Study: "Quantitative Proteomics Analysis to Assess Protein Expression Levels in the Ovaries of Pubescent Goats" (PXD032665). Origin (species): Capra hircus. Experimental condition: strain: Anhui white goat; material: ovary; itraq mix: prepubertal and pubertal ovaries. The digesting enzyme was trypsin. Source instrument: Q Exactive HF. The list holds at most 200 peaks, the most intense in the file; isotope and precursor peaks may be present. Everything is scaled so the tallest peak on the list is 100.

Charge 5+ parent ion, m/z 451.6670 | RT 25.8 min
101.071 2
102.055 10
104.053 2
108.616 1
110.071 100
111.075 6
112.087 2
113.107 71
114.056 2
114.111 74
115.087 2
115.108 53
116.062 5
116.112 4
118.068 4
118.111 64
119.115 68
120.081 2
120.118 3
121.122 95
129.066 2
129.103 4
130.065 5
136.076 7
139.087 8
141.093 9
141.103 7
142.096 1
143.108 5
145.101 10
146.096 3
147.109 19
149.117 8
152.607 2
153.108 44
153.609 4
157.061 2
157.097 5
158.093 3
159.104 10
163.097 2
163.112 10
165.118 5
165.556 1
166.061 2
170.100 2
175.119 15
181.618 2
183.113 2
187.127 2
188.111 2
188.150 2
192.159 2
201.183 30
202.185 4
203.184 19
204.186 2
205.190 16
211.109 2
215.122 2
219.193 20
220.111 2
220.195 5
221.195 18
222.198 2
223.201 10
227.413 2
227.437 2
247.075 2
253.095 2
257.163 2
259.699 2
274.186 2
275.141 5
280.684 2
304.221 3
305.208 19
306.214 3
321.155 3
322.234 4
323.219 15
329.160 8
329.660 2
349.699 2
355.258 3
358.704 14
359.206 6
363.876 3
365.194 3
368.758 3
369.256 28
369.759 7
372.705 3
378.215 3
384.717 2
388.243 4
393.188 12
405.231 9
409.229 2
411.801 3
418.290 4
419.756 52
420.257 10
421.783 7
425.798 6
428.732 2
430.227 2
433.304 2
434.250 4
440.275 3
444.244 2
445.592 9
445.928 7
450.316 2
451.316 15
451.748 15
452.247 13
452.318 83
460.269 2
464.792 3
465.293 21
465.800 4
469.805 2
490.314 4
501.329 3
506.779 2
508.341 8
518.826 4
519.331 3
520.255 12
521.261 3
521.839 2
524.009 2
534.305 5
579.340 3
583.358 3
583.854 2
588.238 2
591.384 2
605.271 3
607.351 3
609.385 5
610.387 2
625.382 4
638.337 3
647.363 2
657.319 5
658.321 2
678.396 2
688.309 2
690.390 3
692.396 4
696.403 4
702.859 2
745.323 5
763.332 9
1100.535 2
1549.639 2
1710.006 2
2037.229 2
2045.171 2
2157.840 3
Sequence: (+304.21)-K(+304.21)IEGEK(+304.21)HDMVR
Certainty: 0.99
Calculated monoisotopic mass: 2253.3031 Da
Precursor mass error: -2.0 ppm
Matched intensity: 45%
Bond coverage: 10 of 10
Precursor neutral mass: 2253.299 Da
Annotated peaks:
imm. H 110.07
reporter ion 121.12
reporter ion 114.11
reporter ion 113.11
reporter ion 119.12
reporter ion 118.11
reporter ion 115.11
b1++ 369.26
y1 175.12
y4 520.26
imm. E 102.06
y3 405.23
y5++ 329.16
b1++ 13C 369.76
imm. H 13C 111.08
b2++ 425.80
y5 657.32
b3++ 490.31
reporter ion 116.11
b4++ 518.83
y1-NH3 158.09
b4++ 13C 519.33
reporter ion 120.12
b5++ 583.36
y8++ 638.34
y4 13C 521.26
y6+++ 363.88
y5 13C 658.32
imm. M 104.05
imm. R-NH3 112.09
y9++ 702.86
y5++ 13C 329.66
y2 274.19
y2-NH3 257.16